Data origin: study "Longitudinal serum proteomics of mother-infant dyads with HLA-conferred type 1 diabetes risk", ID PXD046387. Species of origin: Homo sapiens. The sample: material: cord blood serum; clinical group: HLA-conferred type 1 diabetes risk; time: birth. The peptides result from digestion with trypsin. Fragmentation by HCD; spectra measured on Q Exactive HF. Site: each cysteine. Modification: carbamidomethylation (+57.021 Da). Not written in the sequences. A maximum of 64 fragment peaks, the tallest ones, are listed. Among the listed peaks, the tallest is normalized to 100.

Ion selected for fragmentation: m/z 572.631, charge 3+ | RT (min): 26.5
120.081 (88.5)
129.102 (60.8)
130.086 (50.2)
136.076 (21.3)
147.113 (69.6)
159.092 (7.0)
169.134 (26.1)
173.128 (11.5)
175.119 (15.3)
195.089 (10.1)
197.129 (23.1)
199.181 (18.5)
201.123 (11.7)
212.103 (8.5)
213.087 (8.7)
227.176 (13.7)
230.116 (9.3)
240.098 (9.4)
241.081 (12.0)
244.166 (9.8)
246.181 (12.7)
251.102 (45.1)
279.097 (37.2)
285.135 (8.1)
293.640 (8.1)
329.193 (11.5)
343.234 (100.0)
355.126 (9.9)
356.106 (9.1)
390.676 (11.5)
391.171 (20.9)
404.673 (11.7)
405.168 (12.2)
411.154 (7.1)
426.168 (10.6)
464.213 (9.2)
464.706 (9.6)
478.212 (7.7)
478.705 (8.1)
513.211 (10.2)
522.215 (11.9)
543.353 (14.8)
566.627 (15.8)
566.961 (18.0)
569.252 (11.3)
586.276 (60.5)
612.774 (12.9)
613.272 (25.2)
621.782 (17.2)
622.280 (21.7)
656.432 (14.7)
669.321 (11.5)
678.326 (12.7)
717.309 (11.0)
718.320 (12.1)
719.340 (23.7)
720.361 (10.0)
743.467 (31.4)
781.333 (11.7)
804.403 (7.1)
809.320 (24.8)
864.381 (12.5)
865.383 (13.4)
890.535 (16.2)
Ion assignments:
  147.11 y1
  246.18 y2
  343.23 y3
  543.35 y5
  656.43 y6
  743.47 y7
  890.54 y8
  129.10 y1-H2O
  130.09 y1-NH3
  240.10 b2-H2O
  241.08 b2-NH3
  355.13 b3-H2O
  356.11 b3-NH3
  809.32 b7-NH3
  404.67 b7-H2O²⁺
  405.17 b7-NH3²⁺
  478.21 b8-H2O²⁺
  478.71 b8-NH3²⁺
  522.22 b9-NH3²⁺
  621.78 b11-H2O²⁺
  622.28 b11-NH3²⁺
  678.33 b12-H2O²⁺
  230.12 a2
  566.63 parent-H2O³⁺
  566.96 parent-NH3³⁺
  169.13 internal PV-CO
  173.13 internal SI-CO
  195.09 internal GH
  197.13 internal PV
  201.12 internal SI
  285.14 internal HF
  120.08 Imm-F
Proposed sequence: QEDMKGHFSISIPVK (confidence 99%)
Elemental formula: C76H122N20O23S; Cleavages seen: 7 of 14; Protein match: Alpha-2-macroglobulin (A2M, P01023); Location: 517-531; Taxon: Homo sapiens; Measured neutral mass: 1714.871 Da; Order not shown by the fragments: Q1-H7, S11-I12
Likely interfering peptide: DYFMPCPGR (2+), giving y1 175.12, b2 279.10, y3 329.19, b3 426.17, y5 586.28, y7 864.38